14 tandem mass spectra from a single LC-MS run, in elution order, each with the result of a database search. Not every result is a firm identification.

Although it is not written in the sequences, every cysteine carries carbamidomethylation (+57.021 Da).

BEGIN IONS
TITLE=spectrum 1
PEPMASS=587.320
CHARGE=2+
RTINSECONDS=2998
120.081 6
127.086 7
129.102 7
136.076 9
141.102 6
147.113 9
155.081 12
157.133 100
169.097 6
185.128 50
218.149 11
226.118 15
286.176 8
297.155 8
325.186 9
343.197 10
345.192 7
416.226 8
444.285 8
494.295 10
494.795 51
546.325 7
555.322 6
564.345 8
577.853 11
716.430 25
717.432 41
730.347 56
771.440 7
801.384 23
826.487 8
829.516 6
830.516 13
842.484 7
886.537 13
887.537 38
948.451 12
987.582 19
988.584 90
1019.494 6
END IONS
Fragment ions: 555.32 = precursor-CH4SO 2+ | 826.49 = y7
Putative peptide: M(+15.99)LSPDKLTPR - 60%
Apparently also in the isolation window: GPAFAPANDASR, charge 2, m/z 587.29; its peaks: 155.08 = b2 | 226.12 = b3 | 730.35 = y7 | 801.38 = y8 | 948.45 = y9 | 1019.49 = y10

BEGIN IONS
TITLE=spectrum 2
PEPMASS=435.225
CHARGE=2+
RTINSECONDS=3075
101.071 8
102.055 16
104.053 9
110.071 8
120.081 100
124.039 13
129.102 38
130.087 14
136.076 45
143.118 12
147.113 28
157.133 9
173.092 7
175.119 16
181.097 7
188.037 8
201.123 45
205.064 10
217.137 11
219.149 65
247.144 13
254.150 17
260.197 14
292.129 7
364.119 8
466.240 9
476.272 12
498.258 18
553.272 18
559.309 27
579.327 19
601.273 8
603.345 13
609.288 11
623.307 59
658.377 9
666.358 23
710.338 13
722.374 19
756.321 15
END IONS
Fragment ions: 102.06 = imm. E | 104.05 = imm. M | 120.08 = imm. F | 129.10 = y1-H2O | 130.09 = y1-NH3 | 147.11 = y1 | 219.15 = a2 | 247.14 = b2 | 260.20 = y2 | 364.12 = internal M(+15.99)SE | 476.27 = y4 | 559.31 = y5-CH4SO | 623.31 = y5 | 658.38 = y6-CH4SO | 722.37 = y6
Putative peptide: FVM(+15.99)SELK - 99%

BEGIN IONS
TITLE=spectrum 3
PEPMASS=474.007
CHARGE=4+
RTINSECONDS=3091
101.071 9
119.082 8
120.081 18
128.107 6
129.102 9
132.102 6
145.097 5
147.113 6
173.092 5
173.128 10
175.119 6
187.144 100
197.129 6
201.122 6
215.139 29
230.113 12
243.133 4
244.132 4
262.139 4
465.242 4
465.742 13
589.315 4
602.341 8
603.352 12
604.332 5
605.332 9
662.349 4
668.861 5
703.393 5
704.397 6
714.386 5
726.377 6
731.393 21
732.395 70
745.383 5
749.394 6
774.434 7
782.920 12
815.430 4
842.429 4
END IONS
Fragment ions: 101.07 = imm. Q | 129.10 = y1-H2O | 147.11 = y1 | 173.13 = a2 | 201.12 = b2 | 244.13 = y2-H2O | 262.14 = y2 | 668.86 = y11 2+ | 726.38 = y12 2+ | 745.38 = y6 | 782.92 = y13 2+ | 842.43 = y7
Putative peptide: VTQLDIRPQPPEKEDK - 90%

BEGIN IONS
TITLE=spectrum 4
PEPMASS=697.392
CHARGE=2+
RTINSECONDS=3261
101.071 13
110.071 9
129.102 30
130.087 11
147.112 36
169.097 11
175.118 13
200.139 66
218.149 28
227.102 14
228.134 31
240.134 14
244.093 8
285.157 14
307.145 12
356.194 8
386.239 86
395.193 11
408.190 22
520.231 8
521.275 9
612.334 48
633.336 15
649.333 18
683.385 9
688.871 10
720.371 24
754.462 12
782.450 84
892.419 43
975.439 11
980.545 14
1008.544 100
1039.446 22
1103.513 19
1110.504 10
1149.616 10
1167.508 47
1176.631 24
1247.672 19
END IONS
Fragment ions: 129.10 = y1-H2O | 130.09 = y1-NH3 | 147.11 = y1 | 169.10 = internal PA | 200.14 = y2-H2O | 218.15 = y2 | 227.10 = internal PE | 240.13 = internal PAA | 386.24 = y4 | 395.19 = internal PEPA | 612.33 = y6 | 683.39 = b6 | 782.45 = b7 | 980.55 = a9 | 1008.54 = b9 | 1176.63 = b11 | 1247.67 = b12
Putative peptide: RLNGELVPEPAAK - 90%
Apparently also in the isolation window: NLGAM(+15.99)GDAGAITCK, charge 2, m/z 697.82; its peaks: 228.13 = b2 | 285.16 = b3 | 307.15 = y2 | 356.19 = b4 | 408.19 = y3 | 521.28 = y4 | 649.33 = y6 | 720.37 = y7 | 892.42 = y9 | 1039.45 = y10 | 1167.51 = y12

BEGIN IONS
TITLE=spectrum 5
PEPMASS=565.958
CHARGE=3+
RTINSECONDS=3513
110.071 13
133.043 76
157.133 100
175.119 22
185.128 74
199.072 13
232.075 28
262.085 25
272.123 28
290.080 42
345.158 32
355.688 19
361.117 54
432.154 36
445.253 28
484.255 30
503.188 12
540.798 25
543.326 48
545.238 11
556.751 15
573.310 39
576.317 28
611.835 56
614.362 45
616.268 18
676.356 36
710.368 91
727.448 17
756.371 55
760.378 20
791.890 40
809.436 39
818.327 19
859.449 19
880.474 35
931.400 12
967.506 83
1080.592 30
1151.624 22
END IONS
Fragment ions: 110.07 = imm. H | 133.04 = imm. C(cam) | 157.13 = a2 | 175.12 = y1 | 185.13 = b2 | 232.08 = internal AC | 262.09 = internal CE-CO | 272.12 = internal EAA | 290.08 = internal CE | 345.16 = b3 | 355.69 = y6 2+ | 361.12 = internal ACE | 432.15 = internal ACEA | 445.25 = y4 | 484.26 = y9 2+ | 540.80 = y10 2+ | 545.24 = b5 | 573.31 = y5 | 576.32 = y11 2+ | 611.84 = y12 2+ | 676.36 = y13 2+ | 710.37 = y6 | 756.37 = y14 2+ | 791.89 = y15 2+ | 809.44 = y7 | 880.47 = y8 | 967.51 = y9 | 1080.59 = y10 | 1151.62 = y11
Putative peptide: IACEAALSAVHQAQAR - 99%

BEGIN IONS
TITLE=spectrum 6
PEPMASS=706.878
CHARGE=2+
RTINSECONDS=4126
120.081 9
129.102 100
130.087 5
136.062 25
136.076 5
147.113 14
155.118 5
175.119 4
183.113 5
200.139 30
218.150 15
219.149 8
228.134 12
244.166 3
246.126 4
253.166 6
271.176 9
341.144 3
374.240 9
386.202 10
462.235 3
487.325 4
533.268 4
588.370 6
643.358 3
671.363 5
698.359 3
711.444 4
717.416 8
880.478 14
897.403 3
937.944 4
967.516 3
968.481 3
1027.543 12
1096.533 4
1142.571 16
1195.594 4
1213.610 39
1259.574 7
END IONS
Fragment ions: 120.08 = imm. F | 129.10 = y1-H2O | 130.09 = y1-NH3 | 136.08 = imm. Y | 147.11 = y1 | 183.11 = b2-NH3 | 200.14 = b2 | 218.15 = y2 | 228.13 = internal GVA | 253.17 = b3-H2O | 271.18 = b3 | 374.24 = y4 | 386.20 = b4 | 462.24 = internal KADF | 487.33 = y5 | 533.27 = b5 | 588.37 = y6 | 671.36 = y12 2+ | 698.36 = precursor-NH3 2+ | 717.42 = y7 | 880.48 = y8 | 1027.54 = y9 | 1096.53 = b10 | 1142.57 = y10 | 1195.59 = b11 | 1213.61 = y11
Putative peptide: AKADFYETLGVAK - 99%

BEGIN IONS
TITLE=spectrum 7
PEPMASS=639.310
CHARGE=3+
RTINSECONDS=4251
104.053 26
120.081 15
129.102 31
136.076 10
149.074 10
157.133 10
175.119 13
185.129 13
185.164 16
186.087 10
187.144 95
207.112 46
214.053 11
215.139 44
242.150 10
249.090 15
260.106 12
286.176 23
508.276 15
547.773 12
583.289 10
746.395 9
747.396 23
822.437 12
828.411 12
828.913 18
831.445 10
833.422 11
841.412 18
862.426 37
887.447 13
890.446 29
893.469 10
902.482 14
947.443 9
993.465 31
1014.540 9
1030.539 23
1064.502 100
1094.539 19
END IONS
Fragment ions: 120.08 = imm. F | 136.08 = imm. Y | 175.12 = y1 | 207.11 = a2 | 746.40 = y12-H2O 2+ | 841.41 = y14 2+ | 1014.54 = y8
Putative peptide: SFDGATWHAVQHQYLR - 60%

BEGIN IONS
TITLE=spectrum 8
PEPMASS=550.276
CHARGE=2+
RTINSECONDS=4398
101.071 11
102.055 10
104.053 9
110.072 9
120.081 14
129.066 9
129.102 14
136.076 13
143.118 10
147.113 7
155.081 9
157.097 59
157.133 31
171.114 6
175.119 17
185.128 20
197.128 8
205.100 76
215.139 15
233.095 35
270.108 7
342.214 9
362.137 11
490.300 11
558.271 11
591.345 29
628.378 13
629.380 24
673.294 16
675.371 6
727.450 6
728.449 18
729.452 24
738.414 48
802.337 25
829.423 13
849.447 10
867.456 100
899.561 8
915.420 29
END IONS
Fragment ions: 102.06 = imm. E | 104.05 = imm. M | 120.08 = imm. F | 175.12 = y1 | 197.13 = internal TL-H2O | 205.10 = a2 | 215.14 = internal TL | 233.10 = b2 | 362.14 = b3 | 490.30 = y4 | 591.35 = y5 | 738.41 = y6 | 849.45 = y7-H2O | 867.46 = y7
Putative peptide: TMEFTTLTR - 99%

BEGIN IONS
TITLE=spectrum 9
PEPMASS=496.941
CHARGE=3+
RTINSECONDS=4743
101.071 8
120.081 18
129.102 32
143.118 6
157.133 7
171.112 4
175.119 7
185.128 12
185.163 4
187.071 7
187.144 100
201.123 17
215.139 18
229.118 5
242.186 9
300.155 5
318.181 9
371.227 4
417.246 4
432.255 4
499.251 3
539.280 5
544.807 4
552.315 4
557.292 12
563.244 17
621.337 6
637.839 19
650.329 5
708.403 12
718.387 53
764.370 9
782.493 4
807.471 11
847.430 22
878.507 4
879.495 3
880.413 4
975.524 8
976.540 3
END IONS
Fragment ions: 120.08 = imm. F | 143.12 = internal LG-CO | 171.11 = internal LG | 175.12 = y1 | 187.07 = internal GE | 187.14 = a2 | 215.14 = b2 | 242.19 = internal LK | 300.16 = internal LGE | 318.18 = internal GFL | 371.23 = internal ELK | 417.25 = y3 | 544.81 = y9 2+ | 621.34 = y5 | 637.84 = y11 2+ | 718.39 = y6 | 847.43 = y7 | 975.52 = y8
Putative peptide: TLGELKEPGFLER - 99%
Apparently also in the isolation window: IAVGVLTYR, charge 2, m/z 496.30; its peaks: 185.13 = b2 | 552.32 = y4 | 708.40 = y6 | 807.47 = y7 | 878.51 = y8

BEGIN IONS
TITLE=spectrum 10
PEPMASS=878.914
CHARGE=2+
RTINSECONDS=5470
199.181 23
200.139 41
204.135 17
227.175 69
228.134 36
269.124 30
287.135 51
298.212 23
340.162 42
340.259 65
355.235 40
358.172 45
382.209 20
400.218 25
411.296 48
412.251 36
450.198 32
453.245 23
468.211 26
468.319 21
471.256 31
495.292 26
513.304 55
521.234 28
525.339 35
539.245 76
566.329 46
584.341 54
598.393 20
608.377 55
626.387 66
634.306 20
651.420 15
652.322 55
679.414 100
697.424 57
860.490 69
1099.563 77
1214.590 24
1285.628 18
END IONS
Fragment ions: 200.14 = a2 | 204.14 = y2 | 228.13 = b2 | 400.22 = y8-NH3 2+ | 513.30 = y5-H2O | 626.39 = y6-H2O | 634.31 = y13-H2O 2+ | 1099.56 = y11 | 1214.59 = y12 | 1285.63 = y13
Putative peptide: NLDEADPDADGIDIVGK - 90%

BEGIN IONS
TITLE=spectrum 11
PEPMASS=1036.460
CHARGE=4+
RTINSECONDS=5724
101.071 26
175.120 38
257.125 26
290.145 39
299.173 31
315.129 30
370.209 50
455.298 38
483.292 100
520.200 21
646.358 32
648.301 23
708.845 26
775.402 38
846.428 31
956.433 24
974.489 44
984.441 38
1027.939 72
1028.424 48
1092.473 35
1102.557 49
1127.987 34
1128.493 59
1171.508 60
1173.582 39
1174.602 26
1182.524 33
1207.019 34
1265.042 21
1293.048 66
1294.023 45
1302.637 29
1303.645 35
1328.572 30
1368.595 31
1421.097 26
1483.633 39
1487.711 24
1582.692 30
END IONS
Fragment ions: 101.07 = imm. Q | 175.12 = y1 | 257.13 = internal QQ | 290.15 = y2 | 299.17 = b3 | 315.13 = internal AEGG | 370.21 = b4 | 455.30 = a5 | 483.29 = b5 | 520.20 = y4 | 646.36 = b6 | 648.30 = y5 | 775.40 = b7 | 846.43 = b8 | 974.49 = b9 | 984.44 = y17 2+ | 1027.94 = y18 2+ | 1092.47 = y19 2+ | 1102.56 = b10 | 1127.99 = y20 2+ | 1128.49 = y20 2+ 13C | 1171.51 = y21 2+ | 1173.58 = b11 | 1182.52 = y9 | 1207.02 = y22 2+ | 1293.05 = y24 2+ | 1302.64 = b12 | 1303.65 = b12 13C | 1328.57 = y25 2+ | 1368.60 = y11 | 1421.10 = y28 2+ | 1483.63 = y12 | 1487.71 = b15 | 1582.69 = y13
Putative peptide: LGQAIYEAQQAEGGAAGDASAESGDNVVDADYEEIKDDDR - 99%

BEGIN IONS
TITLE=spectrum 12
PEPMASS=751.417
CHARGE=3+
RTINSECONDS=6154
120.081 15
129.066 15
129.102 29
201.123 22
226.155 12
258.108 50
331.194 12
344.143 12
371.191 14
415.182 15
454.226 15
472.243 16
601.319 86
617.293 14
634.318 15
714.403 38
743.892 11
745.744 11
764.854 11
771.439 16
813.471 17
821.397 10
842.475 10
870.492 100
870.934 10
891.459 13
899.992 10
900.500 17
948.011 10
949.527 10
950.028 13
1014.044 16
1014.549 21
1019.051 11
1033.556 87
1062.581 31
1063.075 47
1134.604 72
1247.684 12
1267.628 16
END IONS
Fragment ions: 226.16 = b2 | 344.14 = internal EVD | 371.19 = b7 2+ | 415.18 = internal EVDA | 745.74 = precursor-NH3 3+ | 842.48 = y15 2+ | 899.99 = y16 2+ | 900.50 = y7 | 949.53 = y17 2+ | 950.03 = y17 2+ 13C | 1014.04 = y18 2+ | 1014.55 = y18 2+ 13C | 1062.58 = y19 2+ | 1063.08 = y19 2+ 13C | 1134.60 = b11-H2O
Putative peptide: KPEVDATLVAQSIAQQLERR - 90%

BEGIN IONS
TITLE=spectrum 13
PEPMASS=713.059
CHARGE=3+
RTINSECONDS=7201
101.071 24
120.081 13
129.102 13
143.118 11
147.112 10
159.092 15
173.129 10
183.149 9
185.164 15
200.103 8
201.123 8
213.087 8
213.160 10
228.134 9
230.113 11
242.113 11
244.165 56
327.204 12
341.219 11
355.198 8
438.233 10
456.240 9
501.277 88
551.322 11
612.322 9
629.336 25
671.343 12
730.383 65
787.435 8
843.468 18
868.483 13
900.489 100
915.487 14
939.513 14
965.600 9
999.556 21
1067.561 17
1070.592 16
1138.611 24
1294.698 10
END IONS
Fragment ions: 101.07 = imm. Q | 200.10 = internal AQ | 228.13 = internal AVG | 230.11 = internal TQ | 242.11 = b3 | 327.20 = a4 | 341.22 = internal AVGI | 355.20 = b4 | 438.23 = b5-H2O | 456.24 = b5 | 501.28 = y5 | 551.32 = b6-H2O | 629.34 = y6 | 730.38 = y7 | 843.47 = y8 | 868.48 = b9 | 900.49 = y9 | 939.51 = b10 | 999.56 = y10 | 1070.59 = y11 | 1138.61 = b12 | 1294.70 = b14
Putative peptide: SGPLTIGELAQAVGITQPGATR - 99%

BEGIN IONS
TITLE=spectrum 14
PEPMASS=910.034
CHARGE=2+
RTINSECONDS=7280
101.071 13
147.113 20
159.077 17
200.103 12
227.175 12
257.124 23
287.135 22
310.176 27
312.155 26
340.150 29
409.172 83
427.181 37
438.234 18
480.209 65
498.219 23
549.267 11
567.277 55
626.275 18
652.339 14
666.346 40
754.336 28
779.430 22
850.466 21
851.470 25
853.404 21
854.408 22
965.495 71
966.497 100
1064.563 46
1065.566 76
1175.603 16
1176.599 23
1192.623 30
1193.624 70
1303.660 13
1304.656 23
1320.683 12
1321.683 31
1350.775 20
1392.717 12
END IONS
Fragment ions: 227.18 = b2 | 1350.78 = y13
Putative peptide: LLIEPEAAVLSINAIPR - 60%

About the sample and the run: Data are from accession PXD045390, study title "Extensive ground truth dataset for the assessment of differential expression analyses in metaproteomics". Enzyme: trypsin. Measured on Orbitrap Exploris 480 (HCD).